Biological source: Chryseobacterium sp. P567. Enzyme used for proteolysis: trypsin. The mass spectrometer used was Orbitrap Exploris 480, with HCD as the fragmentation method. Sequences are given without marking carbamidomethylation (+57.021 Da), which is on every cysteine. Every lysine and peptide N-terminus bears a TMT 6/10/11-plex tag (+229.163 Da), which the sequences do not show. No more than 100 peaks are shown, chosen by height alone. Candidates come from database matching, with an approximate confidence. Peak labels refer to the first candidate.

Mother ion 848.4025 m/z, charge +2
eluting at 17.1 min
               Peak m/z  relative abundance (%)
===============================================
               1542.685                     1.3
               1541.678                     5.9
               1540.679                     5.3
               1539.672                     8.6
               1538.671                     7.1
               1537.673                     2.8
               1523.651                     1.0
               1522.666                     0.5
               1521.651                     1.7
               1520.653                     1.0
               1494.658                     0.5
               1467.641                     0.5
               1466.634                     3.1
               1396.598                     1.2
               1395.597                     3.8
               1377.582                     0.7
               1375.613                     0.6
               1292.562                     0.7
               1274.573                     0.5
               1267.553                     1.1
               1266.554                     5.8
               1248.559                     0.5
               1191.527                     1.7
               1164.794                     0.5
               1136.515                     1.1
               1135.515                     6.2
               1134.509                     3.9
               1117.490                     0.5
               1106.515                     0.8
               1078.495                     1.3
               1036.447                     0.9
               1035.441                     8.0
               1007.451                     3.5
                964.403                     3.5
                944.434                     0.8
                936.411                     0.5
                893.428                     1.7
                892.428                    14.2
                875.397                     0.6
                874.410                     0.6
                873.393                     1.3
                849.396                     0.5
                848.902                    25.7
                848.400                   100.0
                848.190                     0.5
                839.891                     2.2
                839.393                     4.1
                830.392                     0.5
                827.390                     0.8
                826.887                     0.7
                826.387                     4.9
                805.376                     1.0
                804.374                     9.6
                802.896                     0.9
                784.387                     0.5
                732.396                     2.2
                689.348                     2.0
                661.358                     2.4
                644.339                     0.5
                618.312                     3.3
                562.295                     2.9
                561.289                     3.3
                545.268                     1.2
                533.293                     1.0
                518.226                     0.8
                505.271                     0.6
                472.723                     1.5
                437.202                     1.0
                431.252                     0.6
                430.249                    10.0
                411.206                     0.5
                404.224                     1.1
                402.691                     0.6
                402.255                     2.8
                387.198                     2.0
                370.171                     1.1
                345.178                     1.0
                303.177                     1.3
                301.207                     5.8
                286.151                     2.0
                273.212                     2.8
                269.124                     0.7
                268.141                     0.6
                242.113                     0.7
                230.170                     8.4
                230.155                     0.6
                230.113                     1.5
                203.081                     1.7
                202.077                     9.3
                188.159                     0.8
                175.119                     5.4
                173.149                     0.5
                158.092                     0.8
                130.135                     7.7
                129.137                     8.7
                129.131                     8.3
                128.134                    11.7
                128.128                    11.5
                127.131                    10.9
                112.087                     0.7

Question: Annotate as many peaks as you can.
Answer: y1 = 175.119, y2 = 303.177, y3 = 404.224, y4 = 505.271, y6 = 661.358, y7 = 732.396, y8 = 892.428, y9 = 1007.451, y10 = 1078.495, y11 = 1135.515, y12 = 1266.554, y13 = 1395.597, b1 = 301.207, b2 = 430.249, b3 = 561.289, b4 = 618.312, b5 = 689.348, b6 = 804.374, b7 = 964.403, b8 = 1035.441, b9 = 1134.509, b10 = 1191.527, y1-NH3 = 158.092, y2-NH3 = 286.151, y3-NH3 = 387.198, y5-NH3 = 545.268, y6-NH3 = 644.339, y8-H2O = 874.410, y8-NH3 = 875.397, y13-H2O = 1377.582, b11-H2O = 1274.573, b12-H2O = 1375.613, a1 = 273.212, a2 = 402.255, a3 = 533.293, a7 = 936.411, a9 = 1106.515, parent-H2O²⁺ = 839.393, parent²⁺ = 848.400, internal TQ = 230.113, R-NH3 immonium = 112.087, cleaved tag = 230.170, reporter = 127.131, reporter = 128.128, reporter = 128.134, reporter = 129.131, reporter = 129.137, reporter = 130.135, b2 isotope = 431.252, b6 isotope = 805.376, parent-H2O²⁺ isotope = 839.891, parent²⁺ isotope = 848.902, parent²⁺ 2nd isotope = 849.396, y8 isotope = 893.428, b8 isotope = 1036.447, y11 isotope = 1136.515, y12 isotope = 1267.553, y13 isotope = 1396.598

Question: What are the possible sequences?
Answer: AEMGADCAVGTTQR 99%